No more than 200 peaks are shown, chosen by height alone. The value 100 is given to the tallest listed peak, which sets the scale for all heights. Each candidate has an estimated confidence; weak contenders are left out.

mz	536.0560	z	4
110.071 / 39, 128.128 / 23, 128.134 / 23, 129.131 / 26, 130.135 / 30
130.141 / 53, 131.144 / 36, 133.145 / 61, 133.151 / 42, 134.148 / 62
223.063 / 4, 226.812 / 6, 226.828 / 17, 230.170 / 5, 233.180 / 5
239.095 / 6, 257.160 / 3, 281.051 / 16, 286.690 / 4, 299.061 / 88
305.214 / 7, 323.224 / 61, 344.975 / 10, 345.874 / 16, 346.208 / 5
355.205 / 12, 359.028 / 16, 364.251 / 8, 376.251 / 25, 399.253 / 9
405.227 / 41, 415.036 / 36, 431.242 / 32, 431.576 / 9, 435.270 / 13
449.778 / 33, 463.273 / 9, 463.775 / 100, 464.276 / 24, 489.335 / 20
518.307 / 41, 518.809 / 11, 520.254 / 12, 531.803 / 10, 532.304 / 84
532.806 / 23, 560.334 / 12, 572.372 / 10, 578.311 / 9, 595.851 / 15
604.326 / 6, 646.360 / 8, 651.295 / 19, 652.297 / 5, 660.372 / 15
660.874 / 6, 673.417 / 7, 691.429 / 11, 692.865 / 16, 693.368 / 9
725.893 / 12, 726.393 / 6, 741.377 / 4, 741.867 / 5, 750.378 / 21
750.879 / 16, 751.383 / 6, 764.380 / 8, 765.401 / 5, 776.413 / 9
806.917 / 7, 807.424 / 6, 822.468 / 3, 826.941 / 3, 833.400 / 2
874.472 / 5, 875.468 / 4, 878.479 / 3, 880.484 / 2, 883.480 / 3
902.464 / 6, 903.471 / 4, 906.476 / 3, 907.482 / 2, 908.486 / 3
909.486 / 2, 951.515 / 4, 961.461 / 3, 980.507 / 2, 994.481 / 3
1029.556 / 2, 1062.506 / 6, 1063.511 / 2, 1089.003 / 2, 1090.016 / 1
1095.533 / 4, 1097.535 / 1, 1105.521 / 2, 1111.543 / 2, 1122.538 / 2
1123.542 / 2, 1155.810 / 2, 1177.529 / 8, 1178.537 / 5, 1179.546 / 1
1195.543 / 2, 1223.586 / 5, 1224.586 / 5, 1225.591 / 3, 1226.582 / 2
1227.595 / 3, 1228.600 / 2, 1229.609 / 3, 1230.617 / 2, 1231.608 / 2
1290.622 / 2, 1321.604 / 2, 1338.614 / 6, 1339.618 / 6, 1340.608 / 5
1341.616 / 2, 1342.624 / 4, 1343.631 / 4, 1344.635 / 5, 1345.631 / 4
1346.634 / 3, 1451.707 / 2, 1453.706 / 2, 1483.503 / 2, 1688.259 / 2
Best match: [+304.2071]-ALTTMEAHK[+304.2071]DLFR
Confidence: 0.99
Modifications: a TMTpro tag on the N-terminus and a TMTpro tag on K9
Chemical formula: C83[13C]14H159N21[15N]4O26S
Error: -0.5 ppm
Intensity explained: 36%
Cleavages seen: 8 of 12
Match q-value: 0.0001
Source protein: Putative soluble lytic transglycosylase (mltE, Q6MNV6)
Neutral mass: 2140.195 Da
Residues the ladder does not order: H8-D10, L11-R13
Marked peaks:
mz,ion
110.07,Imm-H
128.13,tag reporter
128.13,tag reporter
129.13,tag reporter
130.14,tag reporter
130.14,tag reporter
131.14,tag reporter
133.15,tag reporter
133.15,tag reporter
134.15,tag reporter
305.21,cleaved tag
376.25,b1+
435.27,y3+
489.34,b2+
531.80,parent-NH3++++
560.33,y6++
572.37,b3-H2O+
595.85,y7++
660.37,y8++
660.87,y8++ 13C
673.42,b4-H2O+
691.43,b4+
725.89,y9++
726.39,y9++ 13C
776.41,y10++
822.47,b5+
826.94,y11++
874.47,y12-H2O++
883.48,y12++
951.52,b6+

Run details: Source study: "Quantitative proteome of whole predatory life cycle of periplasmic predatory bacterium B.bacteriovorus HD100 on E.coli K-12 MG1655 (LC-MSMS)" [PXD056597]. Material from Bdellovibrio bacteriovorus HD100 was analysed. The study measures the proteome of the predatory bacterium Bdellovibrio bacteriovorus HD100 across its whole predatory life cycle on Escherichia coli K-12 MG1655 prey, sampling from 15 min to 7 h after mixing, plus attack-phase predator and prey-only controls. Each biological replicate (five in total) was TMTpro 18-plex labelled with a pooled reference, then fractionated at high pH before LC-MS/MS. Recorded for this sample: strain: HD100 and K-12 MG1655; material: cell pellet; genotype: wild type; medium: Ca/HEPES buffer. Digest: trypsin. Mass spectrometer: Orbitrap Fusion Lumos.